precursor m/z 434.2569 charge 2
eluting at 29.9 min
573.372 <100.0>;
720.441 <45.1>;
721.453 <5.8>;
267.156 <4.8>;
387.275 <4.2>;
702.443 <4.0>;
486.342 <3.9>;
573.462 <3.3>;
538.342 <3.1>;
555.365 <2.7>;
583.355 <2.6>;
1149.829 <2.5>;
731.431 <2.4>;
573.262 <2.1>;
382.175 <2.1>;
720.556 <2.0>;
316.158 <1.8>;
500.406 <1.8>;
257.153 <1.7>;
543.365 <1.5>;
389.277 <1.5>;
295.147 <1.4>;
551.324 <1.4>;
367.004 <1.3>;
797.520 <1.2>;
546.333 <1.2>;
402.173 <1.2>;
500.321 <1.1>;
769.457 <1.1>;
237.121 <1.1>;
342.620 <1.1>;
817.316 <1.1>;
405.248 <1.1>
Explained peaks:
- b2, 295.147
- b3, 382.175
- y3, 387.275
- y4, 486.342
- y5-18, 555.365
- y5, 573.372
- y6-18, 702.443
- y6, 720.441
Likeliest peptide: FFSVLVR 0.99
Mods: none
Chemical formula: C43H66N10O9
Theoretical neutral mass: 866.5014 Da
Mass error: -2.5 ppm
Cleavages seen: 4 of 6
Measured neutral mass: 866.499 Da
Order not fixed by the main ion series: L5-R7

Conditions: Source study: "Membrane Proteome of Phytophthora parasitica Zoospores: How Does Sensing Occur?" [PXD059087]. Sample origin: Phytophthora nicotianae. The sample: material: zoospore flagella membrane fraction; time: zoospore stage; medium: V8 liquid medium, then 2% water agar for 7 days, zoospores released in water; extract: membrane-enriched (Mem-PER), SDS-PAGE gel band in-gel tryptic digest. The protein sample was treated with trypsin for digestion. Mass spectrometer: timsTOF Pro.